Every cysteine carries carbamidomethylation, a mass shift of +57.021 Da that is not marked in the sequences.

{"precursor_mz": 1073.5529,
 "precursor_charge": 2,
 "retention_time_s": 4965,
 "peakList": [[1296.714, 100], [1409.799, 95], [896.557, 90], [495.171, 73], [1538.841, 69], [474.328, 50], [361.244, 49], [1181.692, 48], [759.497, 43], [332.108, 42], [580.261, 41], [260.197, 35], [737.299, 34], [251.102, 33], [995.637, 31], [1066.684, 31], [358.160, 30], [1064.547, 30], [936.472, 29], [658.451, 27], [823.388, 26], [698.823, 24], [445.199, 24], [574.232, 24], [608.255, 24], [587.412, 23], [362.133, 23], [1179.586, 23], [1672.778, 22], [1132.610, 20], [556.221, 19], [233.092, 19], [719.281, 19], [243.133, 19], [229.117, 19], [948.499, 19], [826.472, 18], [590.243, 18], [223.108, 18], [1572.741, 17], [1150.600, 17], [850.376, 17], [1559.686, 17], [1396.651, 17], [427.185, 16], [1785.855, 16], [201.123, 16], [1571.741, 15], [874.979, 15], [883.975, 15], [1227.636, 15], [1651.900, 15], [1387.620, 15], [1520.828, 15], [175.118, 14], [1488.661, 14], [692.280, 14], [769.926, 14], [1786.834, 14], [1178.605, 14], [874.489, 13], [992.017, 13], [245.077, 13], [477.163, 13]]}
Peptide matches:
- YSEDLELDDAVHTAILTLK (99%)
Modifications: none; Formula: C95H152N22O34; Share of listed intensity explained: 74%; Backbone bonds with an ion: 15 of 18; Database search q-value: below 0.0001; Protein match: Proteasome subunit alpha type (100115262, A0A7M7G9N9); Taxon: Nasonia vitripennis; Precursor neutral mass: 2145.091 Da
Annotated peaks: 260.20 y(2); 361.24 y(3); 474.33 y(4); 587.41 y(5); 658.45 y(6); 759.50 y(7); 896.56 y(8); 1181.69 y(11); 1296.71 y(12); 1409.80 y(13); 1538.84 y(14); 769.93 y(14)(2+); 826.47 y(15)(2+); 883.98 y(16)(2+); 948.50 y(17)(2+); 992.02 y(18)(2+); 251.10 b(2); 495.17 b(4); 608.26 b(5); 737.30 b(6); 850.38 b(7); 1488.66 b(13); 1559.69 b(14); 1672.78 b(15); 1785.86 b(16); 1520.83 y(14)-H2O; 874.98 y(16)-H2O(2+); 233.09 b(2)-H2O; 362.13 b(3)-H2O; 477.16 b(4)-H2O; 590.24 b(5)-H2O; 719.28 b(6)-H2O; 223.11 a(2); 580.26 a(5); 1064.55 precursor-H2O(2+); 201.12 internal DL-CO; 229.12 internal DL; 243.13 internal LE; 245.08 internal ED; 332.11 internal SED; 358.16 internal EDL

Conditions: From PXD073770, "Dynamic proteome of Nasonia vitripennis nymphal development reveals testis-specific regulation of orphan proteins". Sample origin: Nasonia vitripennis. Protein cleavage by trypsin. The instrument in this experiment was Q Exactive HF.